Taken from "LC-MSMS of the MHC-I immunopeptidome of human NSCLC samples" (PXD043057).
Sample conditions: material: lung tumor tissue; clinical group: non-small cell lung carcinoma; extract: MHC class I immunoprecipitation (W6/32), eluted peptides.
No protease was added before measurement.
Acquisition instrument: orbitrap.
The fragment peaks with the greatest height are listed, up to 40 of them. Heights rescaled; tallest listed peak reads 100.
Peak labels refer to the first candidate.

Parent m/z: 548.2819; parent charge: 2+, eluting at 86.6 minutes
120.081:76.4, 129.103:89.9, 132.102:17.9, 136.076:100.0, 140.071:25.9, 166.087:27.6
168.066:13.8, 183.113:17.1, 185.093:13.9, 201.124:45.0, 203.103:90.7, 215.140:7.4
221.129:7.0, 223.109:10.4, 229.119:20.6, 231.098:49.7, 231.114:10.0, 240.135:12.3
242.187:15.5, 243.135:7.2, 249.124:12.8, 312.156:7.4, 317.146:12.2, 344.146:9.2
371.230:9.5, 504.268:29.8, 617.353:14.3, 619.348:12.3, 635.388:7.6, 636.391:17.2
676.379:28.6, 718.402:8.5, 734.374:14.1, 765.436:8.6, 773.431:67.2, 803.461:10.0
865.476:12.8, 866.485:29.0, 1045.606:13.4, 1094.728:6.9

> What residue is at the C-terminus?
Leucine or isoleucine [L/I].

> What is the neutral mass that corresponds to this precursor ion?
1094.549 Da, which is the difference m/z − 1.00728 multiplied by 2.

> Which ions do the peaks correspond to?
y1: 132.10
y4: 504.27
y5: 617.35
y6: 718.40
y7: 865.48
b2: 231.10
y2-18: 229.12
a2: 203.10
int. LKE: 371.23
immonium F: 120.08

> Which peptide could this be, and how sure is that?
TEFTLKEDL
Confidence: 99%

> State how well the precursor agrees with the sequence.
Referenced to the computed m/z of 548.2821, the error is -0.3 ppm.

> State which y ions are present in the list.
y1, y4, y5, y6 and y7.

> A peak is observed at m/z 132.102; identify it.
m/z 132.102: y1, the last residue (L), charge 1+.